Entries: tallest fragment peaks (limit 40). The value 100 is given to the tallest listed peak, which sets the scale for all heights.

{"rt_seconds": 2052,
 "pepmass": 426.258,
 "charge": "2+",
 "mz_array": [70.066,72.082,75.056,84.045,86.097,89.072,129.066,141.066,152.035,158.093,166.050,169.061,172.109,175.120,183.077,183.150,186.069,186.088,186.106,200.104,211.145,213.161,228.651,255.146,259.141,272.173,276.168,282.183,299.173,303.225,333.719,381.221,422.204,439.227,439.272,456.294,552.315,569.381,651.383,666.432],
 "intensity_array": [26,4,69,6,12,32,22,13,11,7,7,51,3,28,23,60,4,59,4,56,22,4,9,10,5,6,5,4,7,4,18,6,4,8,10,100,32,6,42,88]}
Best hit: GQPIPK[+56.0262]R, probable, 90%
Modifications: propionylation on K6
Calculated mass: 850.5025 Da
Intensity explained: 57%
Cleavages seen: 4 of 6
Protein: Large ribosomal subunit protein uL15m (MRPL15, Q9P015)
Protein's organism: Homo sapiens
Order taken from the database: G1-Q2, P5-K6
Peak labels: 456.294 y3 | 666.432 y5 | 183.150 int(PI-CO) | 186.088 b2 | 169.061 b2-NH3 | 175.120 y1 | 70.066 imm P | 211.145 int(PI) | 333.719 y5^2+ | 86.097 imm L/I | 439.272 y3-NH3 | 255.146 a3 | 158.093 a2 | 569.381 y4 | 84.045 imm Q-NH3 | 282.183 int(PK[+56.0262])

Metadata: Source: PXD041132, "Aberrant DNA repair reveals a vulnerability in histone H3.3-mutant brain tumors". Sample: Homo sapiens. Sample details: strain: U2OS; material: cells (histone gel bands from total extract). Protease: trypsin. MS/MS on Q Exactive HF, fragmentation by HCD.